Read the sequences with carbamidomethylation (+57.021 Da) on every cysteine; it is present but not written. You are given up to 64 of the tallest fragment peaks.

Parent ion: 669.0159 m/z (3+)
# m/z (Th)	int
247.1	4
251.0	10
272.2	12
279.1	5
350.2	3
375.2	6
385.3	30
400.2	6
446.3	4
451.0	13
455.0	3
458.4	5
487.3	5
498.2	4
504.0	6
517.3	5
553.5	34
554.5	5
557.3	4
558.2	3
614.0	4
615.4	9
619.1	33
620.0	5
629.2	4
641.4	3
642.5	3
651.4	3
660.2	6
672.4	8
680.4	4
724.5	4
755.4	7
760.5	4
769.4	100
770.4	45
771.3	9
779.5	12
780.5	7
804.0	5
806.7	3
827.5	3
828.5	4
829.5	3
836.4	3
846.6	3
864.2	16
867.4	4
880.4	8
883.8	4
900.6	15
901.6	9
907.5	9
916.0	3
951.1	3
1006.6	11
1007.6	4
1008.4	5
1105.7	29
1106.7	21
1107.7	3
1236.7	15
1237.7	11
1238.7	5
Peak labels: y2 at 272.2 | y3 at 400.2 | y4 at 487.3 | y6 at 615.4 | y7 at 672.4 | y8 at 769.4 | y8++ at 385.3 | y9 at 900.6 | y9++ at 451.0 | y13++ at 614.0 | y18++ at 880.4 | b2 at 247.1 | b3 at 375.2 | b4 at 446.3 | b5 at 517.3 | b6 at 680.4 | b7 at 779.5 | b8 at 836.4 | b9 at 907.5 | b10 at 1006.6 | b10++ at 504.0 | b11 at 1105.7 | b11++ at 553.5 | b12 at 1236.7 | b12++ at 619.1 | b15++ at 724.5 | b19++ at 916.0 | y8 13C at 770.4 | y9 13C at 901.6 | b10 13C at 1007.6 | b11 13C at 1106.7 | b12 13C at 1237.7
Interpretation: VFQAAYVGAVVMPGGASQPR (confidence 99%)
Mods: none
Protein match: Aspartate--tRNA(Asp/Asn) ligase (aspS, U1FEL5)
Residues: 308-327
Precursor neutral mass: 2004.026 Da

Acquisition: organism=Cutibacterium granulosum DSM 20700. The proteins underwent trypsin digestion. Instrument = Orbitrap Fusion Lumos; fragmentation = CID. Low-resolution MS/MS; allow 0.5 m/z on fragment masses.